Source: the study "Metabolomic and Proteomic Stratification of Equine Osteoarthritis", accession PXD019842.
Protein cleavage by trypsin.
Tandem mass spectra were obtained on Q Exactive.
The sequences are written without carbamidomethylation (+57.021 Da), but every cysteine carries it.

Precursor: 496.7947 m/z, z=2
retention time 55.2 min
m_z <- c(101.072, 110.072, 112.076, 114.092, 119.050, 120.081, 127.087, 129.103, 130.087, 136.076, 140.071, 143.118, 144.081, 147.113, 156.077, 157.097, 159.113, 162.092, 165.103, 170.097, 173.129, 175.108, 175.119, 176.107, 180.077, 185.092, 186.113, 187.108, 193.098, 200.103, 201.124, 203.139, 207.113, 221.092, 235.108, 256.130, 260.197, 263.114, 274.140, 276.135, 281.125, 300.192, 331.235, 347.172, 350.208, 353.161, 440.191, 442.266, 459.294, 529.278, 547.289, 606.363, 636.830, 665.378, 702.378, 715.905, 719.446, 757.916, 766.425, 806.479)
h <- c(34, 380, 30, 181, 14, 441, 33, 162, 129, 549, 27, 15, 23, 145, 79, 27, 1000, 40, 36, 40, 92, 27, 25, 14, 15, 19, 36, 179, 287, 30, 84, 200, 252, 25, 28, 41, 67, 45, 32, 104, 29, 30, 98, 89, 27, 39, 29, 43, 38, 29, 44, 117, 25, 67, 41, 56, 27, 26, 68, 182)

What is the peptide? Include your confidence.
SVSLFQALK
Estimated confidence: 0.99

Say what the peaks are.
147.11 = y(1), 260.20 = y(2), 331.24 = y(3), 459.29 = y(4), 606.36 = y(5), 719.45 = y(6), 806.48 = y(7), 187.11 = b(2), 274.14 = b(3), 129.10 = y(1)-H2O, 130.09 = y(1)-NH3, 442.27 = y(4)-NH3, 256.13 = b(3)-H2O, 159.11 = a(2), 173.13 = internal SL-CO, 200.10 = internal QA, 201.12 = internal SL, 276.14 = internal FQ, 300.19 = internal VSL, 347.17 = internal FQA, 101.07 = imm(Q), 120.08 = imm(F)

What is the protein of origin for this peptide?
Plectin (PLEC, A0A9L0RSR0), residues 3343 to 3351.

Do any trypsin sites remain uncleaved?
No missed cleavages.